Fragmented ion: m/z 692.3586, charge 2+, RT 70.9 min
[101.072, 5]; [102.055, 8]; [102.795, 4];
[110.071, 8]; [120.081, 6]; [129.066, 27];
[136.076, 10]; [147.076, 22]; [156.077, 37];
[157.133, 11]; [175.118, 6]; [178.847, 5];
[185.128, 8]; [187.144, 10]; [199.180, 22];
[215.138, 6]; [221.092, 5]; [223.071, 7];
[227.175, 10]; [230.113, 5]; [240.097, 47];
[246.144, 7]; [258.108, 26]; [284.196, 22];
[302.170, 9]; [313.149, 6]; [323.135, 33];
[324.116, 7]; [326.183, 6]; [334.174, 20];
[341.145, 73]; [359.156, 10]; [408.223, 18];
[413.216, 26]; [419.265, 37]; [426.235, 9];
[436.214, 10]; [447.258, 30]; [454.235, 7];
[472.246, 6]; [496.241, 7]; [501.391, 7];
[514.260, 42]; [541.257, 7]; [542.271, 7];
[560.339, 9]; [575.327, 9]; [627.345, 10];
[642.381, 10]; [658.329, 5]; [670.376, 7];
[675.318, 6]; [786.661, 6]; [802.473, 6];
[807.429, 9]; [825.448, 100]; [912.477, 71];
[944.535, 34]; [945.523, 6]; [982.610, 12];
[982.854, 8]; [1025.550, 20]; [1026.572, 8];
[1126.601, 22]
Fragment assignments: 825.448 is y8; 341.145 is b3-H2O; 912.477 is y9; 240.097 is b2-H2O; 514.260 is y5; 156.077 is y1; 413.216 is y4; 258.108 is b2; 1126.601 is y11; 1025.550 is y10; 359.156 is b3; 627.345 is y6; 187.144 is TL-CO internal; 302.170 is TLS internal; 807.429 is y8-H2O; 110.071 is imm H; 102.055 is a1; 454.235 is b4-H2O; 541.257 is b5-H2O; 326.183 is y3; 215.138 is TL internal; 472.246 is b4; 230.113 is a2; 101.072 is imm Q
Peptide candidates: {"EQTLSPTITSGLH": "very strong"}
Mods: none
Elemental formula: C59H98N16O22
Calculated mass: 1382.7042 Da
Bonds covered: 9 of 12
From protein: Protein transport protein Sec31A (SEC31A, O94979)
Protein positions: 1159-1171
Taxon: Homo sapiens
Residues the ladder does not order: E1-Q2, P6-T7, G11-L12

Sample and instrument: Organism: Homo sapiens. Sample details: method: Q Exactive, LC-MS/MS. Precursors were fragmented using HCD.